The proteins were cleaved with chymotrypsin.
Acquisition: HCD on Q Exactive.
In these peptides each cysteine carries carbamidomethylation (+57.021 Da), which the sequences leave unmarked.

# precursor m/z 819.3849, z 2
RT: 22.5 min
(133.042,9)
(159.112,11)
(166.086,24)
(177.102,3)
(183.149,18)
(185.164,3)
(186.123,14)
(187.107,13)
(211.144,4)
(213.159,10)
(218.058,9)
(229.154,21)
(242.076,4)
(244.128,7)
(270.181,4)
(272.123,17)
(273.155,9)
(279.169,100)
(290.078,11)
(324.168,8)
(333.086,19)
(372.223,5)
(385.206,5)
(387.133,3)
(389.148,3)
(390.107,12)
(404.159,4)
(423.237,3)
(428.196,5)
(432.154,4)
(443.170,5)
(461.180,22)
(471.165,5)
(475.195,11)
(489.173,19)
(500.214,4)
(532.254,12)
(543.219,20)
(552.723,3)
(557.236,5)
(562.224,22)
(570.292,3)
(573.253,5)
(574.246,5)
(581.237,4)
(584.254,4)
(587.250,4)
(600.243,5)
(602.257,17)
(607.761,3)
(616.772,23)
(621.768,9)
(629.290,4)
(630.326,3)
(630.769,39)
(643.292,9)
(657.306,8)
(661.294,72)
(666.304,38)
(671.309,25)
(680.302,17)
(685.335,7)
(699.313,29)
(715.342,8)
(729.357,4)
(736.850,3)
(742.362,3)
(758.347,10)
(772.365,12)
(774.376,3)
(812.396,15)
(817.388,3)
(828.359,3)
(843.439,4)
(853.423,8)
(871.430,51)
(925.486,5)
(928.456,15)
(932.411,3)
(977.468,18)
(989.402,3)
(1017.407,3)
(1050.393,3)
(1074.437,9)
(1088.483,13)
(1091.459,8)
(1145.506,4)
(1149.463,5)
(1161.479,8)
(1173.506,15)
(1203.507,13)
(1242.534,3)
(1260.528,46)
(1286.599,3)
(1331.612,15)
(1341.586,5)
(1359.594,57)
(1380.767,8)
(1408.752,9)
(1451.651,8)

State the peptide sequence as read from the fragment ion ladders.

The uncharged mass of the precursor at m/z 819.3849 (2+) is 1636.755 Da.

y ladder, starting at 19.018 for water plus a proton, read from the C-terminus:
y1 166.086: +147.068 = F
y2 279.169: +113.083 = L/I
y? 977.468: +698.299 = a gap of unknown composition
y? 1451.651: +474.183 = a gap of unknown composition
Subtracting the last y ion from MH+: 186.11 = a gap that could be S + V

Reading from the N-terminal end, the b series starts at a proton (1.007):
b2 187.107: +186.100 = a gap that could be S + V
b3 244.128: +57.021 = G
b4 372.223: +128.095 = K
b5 532.254: +160.031 = C(+57.02)
b6 661.294: +129.040 = E
b7 758.347: +97.053 = P
b8 871.430: +113.083 = L/I
b9 928.456: +57.026 = G
b10 1088.483: +160.027 = C(+57.02)
b11 1203.507: +115.024 = D
b12 1260.528: +57.021 = G
b13 1359.594: +99.066 = V
MH+ minus water minus the last b ion: 260.16 = a gap that could be F + L/I

Reading, N- to C-terminus: [186.100]GKCEPLGCDGVLF (unresolved stretches are given as masses). L is written for L/I.

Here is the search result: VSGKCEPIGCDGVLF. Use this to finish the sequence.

186.100: VS, 186.100 by calculation
The peptide's calculated mass is 1636.759 Da.

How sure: 0.99
Interpreted peaks: 133.042 -> imm. C(cam); 159.112 -> a2; 166.086 -> y1; 183.149 -> internal-PI-CO; 185.164 -> internal-VL-CO; 186.123 -> internal-GK; 187.107 -> b2; 211.144 -> internal-PI; 213.159 -> internal-VL; 218.058 -> internal-GC; 244.128 -> b3; 270.181 -> internal-GVL; 272.123 -> internal-DGV; 273.155 -> internal-SGK; 279.169 -> y2; 290.078 -> internal-CE; 333.086 -> internal-GCD; 372.223 -> b4; 385.206 -> internal-DGVL; 387.133 -> internal-CEP; 390.107 -> internal-GCDG; 428.196 -> internal-PIGC; 432.154 -> internal-CDGV; 475.195 -> internal-GKCE; 500.214 -> internal-CEPI; 532.254 -> b5; 543.219 -> internal-PIGCD; 600.243 -> internal-PIGCDG; 602.257 -> b11^2+; 621.768 -> b12-H2O^2+; 630.769 -> b12^2+; 643.292 -> b6-H2O; 661.294 -> b6; 680.302 -> b13^2+; 736.850 -> b14^2+; 758.347 -> b7; 843.439 -> a8; 853.423 -> b8-H2O; 871.430 -> b8; 928.456 -> b9; 977.468 -> y9; 1088.483 -> b10; 1203.507 -> b11; 1260.528 -> b12; 1331.612 -> a13; 1341.586 -> b13-H2O; 1359.594 -> b13; 1451.651 -> y13